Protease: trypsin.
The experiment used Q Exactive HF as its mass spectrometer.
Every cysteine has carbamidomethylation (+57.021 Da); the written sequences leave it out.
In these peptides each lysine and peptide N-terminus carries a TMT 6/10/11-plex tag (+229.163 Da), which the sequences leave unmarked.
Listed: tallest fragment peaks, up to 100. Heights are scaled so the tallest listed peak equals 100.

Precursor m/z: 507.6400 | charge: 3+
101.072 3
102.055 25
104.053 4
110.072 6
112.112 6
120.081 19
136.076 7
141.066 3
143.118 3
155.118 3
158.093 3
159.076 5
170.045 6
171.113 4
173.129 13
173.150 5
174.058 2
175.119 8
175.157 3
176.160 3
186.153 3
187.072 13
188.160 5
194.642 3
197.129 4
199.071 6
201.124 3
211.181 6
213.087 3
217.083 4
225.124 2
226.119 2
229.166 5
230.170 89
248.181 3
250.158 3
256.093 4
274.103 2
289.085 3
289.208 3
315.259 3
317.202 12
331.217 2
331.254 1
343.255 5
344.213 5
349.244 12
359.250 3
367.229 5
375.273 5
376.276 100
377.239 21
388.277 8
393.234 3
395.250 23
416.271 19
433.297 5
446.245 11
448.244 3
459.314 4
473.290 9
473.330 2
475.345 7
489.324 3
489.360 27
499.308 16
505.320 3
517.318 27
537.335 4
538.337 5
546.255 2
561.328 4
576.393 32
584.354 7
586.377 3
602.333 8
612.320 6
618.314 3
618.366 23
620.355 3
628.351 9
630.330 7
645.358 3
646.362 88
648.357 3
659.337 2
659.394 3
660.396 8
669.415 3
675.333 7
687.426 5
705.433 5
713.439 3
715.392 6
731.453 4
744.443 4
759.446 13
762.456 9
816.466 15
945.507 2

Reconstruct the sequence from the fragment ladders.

Since the precursor at m/z 507.6400 has charge 3+, its neutral mass is 1519.898 Da.

The y-ion series, read from the C-terminus, with a start of 19.018 (water plus a proton):
y1 376.276: +357.258 = K(+229.16)
y2 489.360: +113.084 = L/I
y3 576.393: +87.033 = S
y4 705.433: +129.040 = E
y5 762.456: +57.023 = G
Subtract the last y ion from the whole peptide (MH+): 758.45 = a gap, not read here

b series from the N-terminal end, starting value H+ (1.007):
b1 317.202: +316.195 = S with the terminal +229.16
b2 416.271: +99.069 = V
b3 517.318: +101.047 = T
b4 646.362: +129.044 = E
b5 759.446: +113.084 = L/I
b6 816.466: +57.020 = G
b7 945.507: +129.041 = E
Delta (MH+ - H2O - last b): 557.39 = a gap, not read here

The matching peptide is SVTELGESLK; 1519.886 Da is its calculated mass. The ladders do not distinguish L from I.

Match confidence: very strong, 99%
Explained peaks: 102.055 [imm. E], 143.118 [internal-LG-CO], 159.076 [internal-GE-CO], 171.113 [internal-LG], 173.129 [internal-VT-CO], 187.072 [internal-GE], 199.071 [internal-ES-H2O], 201.124 [internal-VT], 217.083 [internal-ES], 230.170 [tag ion], 256.093 [internal-GES-H2O], 274.103 [internal-GES], 289.208 [a(1)], 317.202 [b(1)], 344.213 [y(4)-H2O^2], 359.250 [y(1)-NH3], 376.276 [y(1)], 388.277 [a(2)], 416.271 [b(2)], 489.324 [a(3)], 489.360 [y(2)], 499.308 [b(3)-H2O], 517.318 [b(3)], 576.393 [y(3)], 618.366 [a(4)], 628.351 [b(4)-H2O], 646.362 [b(4)], 687.426 [y(4)-H2O], 705.433 [y(4)], 731.453 [a(5)], 744.443 [y(5)-H2O], 759.446 [b(5)], 762.456 [y(5)], 816.466 [b(6)], 945.507 [b(7)]